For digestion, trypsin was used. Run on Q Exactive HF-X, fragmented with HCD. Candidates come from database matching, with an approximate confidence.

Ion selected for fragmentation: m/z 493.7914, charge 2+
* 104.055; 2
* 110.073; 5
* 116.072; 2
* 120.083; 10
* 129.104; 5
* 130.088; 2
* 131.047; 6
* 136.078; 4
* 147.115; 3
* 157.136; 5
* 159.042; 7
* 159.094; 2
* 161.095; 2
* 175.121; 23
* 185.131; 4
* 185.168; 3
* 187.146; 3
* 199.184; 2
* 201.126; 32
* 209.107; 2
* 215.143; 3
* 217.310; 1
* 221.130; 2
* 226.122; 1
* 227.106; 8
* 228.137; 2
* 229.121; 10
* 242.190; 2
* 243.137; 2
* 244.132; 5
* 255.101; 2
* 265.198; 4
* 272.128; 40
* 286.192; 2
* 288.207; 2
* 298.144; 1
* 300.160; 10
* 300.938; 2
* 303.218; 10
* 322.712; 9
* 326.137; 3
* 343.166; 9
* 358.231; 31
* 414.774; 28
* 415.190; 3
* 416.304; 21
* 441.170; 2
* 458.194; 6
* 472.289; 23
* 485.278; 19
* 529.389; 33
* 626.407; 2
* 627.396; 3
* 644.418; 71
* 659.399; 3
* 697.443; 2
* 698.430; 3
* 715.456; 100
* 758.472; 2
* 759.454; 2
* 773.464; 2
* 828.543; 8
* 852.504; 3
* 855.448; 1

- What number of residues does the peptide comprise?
  The peptide is 8 residues long.

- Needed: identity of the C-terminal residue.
  It is arginine (R).

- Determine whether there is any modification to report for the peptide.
  No, none to report.

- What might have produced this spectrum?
  VDQDIKIR
Reliability: 0.95

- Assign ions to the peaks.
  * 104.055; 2 ?
* 110.073; 5 ?
* 116.072; 2 ?
* 120.083; 10 ?
* 129.104; 5 ?
* 130.088; 2 ?
* 131.047; 6 ?
* 136.078; 4 ?
* 147.115; 3 ?
* 157.136; 5 ?
* 159.042; 7 ?
* 159.094; 2 ?
* 161.095; 2 ?
* 175.121; 23 y1
* 185.131; 4 ?
* 185.168; 3 ?
* 187.146; 3 ?
* 199.184; 2 ?
* 201.126; 32 ?
* 209.107; 2 ?
* 215.143; 3 ?
* 217.310; 1 ?
* 221.130; 2 ?
* 226.122; 1 ?
* 227.106; 8 ?
* 228.137; 2 ?
* 229.121; 10 ?
* 242.190; 2 ?
* 243.137; 2 ?
* 244.132; 5 ?
* 255.101; 2 ?
* 265.198; 4 y4++
* 272.128; 40 ?
* 286.192; 2 ?
* 288.207; 2 y2
* 298.144; 1 ?
* 300.160; 10 ?
* 300.938; 2 ?
* 303.218; 10 ?
* 322.712; 9 y5++
* 326.137; 3 b3-NH3
* 343.166; 9 b3
* 358.231; 31 ?
* 414.774; 28 ?
* 415.190; 3 ?
* 416.304; 21 y3
* 441.170; 2 b4-NH3
* 458.194; 6 b4
* 472.289; 23 ?
* 485.278; 19 prec-NH3++
* 529.389; 33 y4
* 626.407; 2 y5-H2O
* 627.396; 3 y5-NH3
* 644.418; 71 y5
* 659.399; 3 ?
* 697.443; 2 ?
* 698.430; 3 ?
* 715.456; 100 ?
* 758.472; 2 ?
* 759.454; 2 ?
* 773.464; 2 ?
* 828.543; 8 ?
* 852.504; 3 ?
* 855.448; 1 ?

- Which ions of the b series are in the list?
  b3 and b4.

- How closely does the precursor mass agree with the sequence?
  With a calculated m/z of 493.7851, the error comes to +12.8 ppm.

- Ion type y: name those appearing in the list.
  y1, y2, y3, y4 and y5.

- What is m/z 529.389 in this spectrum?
  m/z 529.389 is labelled y4, which refers to the last 4 residues (IKIR), charge 1+.